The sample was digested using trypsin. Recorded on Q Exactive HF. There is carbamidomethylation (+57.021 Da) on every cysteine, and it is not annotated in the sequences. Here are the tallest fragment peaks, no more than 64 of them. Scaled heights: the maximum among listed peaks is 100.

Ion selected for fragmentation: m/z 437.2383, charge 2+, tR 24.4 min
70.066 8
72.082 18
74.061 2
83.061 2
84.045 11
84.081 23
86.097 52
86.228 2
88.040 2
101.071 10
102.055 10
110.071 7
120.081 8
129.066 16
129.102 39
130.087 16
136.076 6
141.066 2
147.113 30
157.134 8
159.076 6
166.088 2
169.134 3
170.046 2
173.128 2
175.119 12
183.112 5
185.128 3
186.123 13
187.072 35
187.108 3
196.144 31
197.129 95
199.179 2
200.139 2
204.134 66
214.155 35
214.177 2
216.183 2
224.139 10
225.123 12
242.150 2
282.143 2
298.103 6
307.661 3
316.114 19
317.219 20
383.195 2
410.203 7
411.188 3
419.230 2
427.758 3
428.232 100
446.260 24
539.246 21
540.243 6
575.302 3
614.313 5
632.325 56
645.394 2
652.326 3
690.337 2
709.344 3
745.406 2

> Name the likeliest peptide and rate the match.
QIGEEIGK
Match probability: 99%

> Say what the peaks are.
84.045 → imm E-H2O
84.081 → imm K-NH3
86.097 → imm L/I
101.071 → a1
102.055 → imm E
129.102 → y1-H2O
130.087 → y1-NH3
147.113 → y1
159.076 → int. GE-CO
186.123 → y2-H2O
187.072 → int. GE
187.108 → y2-NH3
204.134 → y2
214.155 → a2
224.139 → b2-H2O
225.123 → b2-NH3
242.150 → b2
282.143 → b3-NH3
298.103 → int. GEE-H2O
307.661 → y6-H2O 2+
316.114 → int. GEE
317.219 → y3
410.203 → b4-H2O
411.188 → b4-NH3
428.232 → precursor-H2O 2+
446.260 → y4
539.246 → b5-H2O
575.302 → y5
614.313 → y6-H2O
632.325 → y6
652.326 → b6-H2O
709.344 → b7-H2O
745.406 → y7

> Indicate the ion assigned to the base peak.
At m/z 428.232 the ion is precursor-H2O 2+, which denotes the whole peptide after loss of water.

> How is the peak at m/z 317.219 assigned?
The peak at m/z 317.219 is the ion y3, which here means the last 3 residues (IGK), charge 1+.